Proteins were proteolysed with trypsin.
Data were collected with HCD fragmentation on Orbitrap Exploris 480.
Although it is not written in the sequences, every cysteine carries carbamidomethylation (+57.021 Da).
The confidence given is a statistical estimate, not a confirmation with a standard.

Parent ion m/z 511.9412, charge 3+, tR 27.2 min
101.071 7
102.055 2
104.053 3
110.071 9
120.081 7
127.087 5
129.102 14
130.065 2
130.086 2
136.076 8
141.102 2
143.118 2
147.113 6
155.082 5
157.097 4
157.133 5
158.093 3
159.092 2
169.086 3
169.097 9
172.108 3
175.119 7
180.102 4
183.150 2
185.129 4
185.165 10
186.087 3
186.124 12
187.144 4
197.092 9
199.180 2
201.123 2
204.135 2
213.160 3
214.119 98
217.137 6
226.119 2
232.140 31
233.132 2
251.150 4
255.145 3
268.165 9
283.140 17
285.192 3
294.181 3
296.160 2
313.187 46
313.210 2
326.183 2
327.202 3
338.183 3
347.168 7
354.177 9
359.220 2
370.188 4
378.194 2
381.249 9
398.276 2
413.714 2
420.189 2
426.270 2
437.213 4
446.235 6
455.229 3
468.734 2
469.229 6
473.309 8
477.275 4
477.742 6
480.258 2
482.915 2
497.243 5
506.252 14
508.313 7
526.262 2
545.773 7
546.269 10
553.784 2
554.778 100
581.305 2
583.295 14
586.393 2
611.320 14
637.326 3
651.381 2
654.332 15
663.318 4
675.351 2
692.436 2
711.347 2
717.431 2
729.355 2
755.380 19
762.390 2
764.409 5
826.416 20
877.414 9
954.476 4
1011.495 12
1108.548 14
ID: VNVIPGQATAHVDGR, 99%
Calculated monoisotopic mass: 1532.8059 Da | Mass error: -2.7 ppm | Share of listed intensity explained: 73% | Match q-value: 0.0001 | Neutral mass: 1532.802 Da | Order taken from the database: V1-N2
Marked peaks: 101.071: imm. Q, 110.071: imm. H, 127.087: internal PG-CO, 155.082: internal PG, 158.093: y1-NH3, 175.119: y1, 185.165: internal VI-CO, 186.087: internal GQ, 186.124: a2, 197.092: b2-NH3, 213.160: internal VI, 214.119: b2, 232.140: y2, 268.165: internal IPG, 283.140: internal PGQ, 285.192: a3, 296.160: b3-NH3, 313.187: b3, 327.202: internal NVI, 347.168: y3, 354.177: internal PGQA, 378.194: y7^2, 398.276: a4, 413.714: y8^2, 426.270: b4, 446.235: y4, 468.734: y9-H2O^2, 469.229: y9-NH3^2, 477.742: y9^2, 497.243: y10-H2O^2, 506.252: y10^2, 526.262: internal PGQATA, 545.773: y11-H2O^2, 546.269: y11-NH3^2, 554.778: y11^2, 583.295: y5, 611.320: y12^2, 654.332: y6, 755.380: y7, 826.416: y8, 954.476: y9, 1011.495: y10, 1108.548: y11